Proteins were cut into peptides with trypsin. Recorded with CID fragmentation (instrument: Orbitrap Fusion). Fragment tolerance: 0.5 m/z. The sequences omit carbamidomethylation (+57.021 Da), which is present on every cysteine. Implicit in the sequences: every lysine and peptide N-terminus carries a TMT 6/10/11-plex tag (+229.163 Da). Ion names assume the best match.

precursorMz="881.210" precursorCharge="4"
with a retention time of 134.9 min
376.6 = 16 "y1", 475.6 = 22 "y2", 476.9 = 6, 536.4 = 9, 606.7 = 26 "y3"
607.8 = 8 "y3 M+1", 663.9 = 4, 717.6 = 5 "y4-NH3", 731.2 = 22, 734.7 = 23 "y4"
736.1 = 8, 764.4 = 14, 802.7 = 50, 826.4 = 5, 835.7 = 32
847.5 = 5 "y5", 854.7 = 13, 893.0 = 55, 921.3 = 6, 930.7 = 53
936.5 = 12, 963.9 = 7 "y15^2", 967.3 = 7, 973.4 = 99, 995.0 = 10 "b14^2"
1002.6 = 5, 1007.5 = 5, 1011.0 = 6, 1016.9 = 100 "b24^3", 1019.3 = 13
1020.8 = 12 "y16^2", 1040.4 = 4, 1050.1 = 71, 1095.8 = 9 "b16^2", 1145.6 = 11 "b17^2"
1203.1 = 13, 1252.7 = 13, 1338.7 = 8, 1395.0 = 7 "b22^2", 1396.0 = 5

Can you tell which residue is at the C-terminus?
K, that is, lysine.

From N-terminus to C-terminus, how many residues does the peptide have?
26 residues.

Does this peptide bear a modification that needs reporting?
No modifications to list.

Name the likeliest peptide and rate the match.
* GTLKPDSTHSNEFDSDVDVGDLQMVK (confidence 99%)

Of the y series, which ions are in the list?
y1, y2, y3, y4, y5, y15 and y16.

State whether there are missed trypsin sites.
Missed cleavages: none.

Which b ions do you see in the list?
b14, b16, b17, b22 and b24.

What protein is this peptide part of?
Pancreatic triacylglycerol lipase (PNLIP, P16233), residues 391 to 416.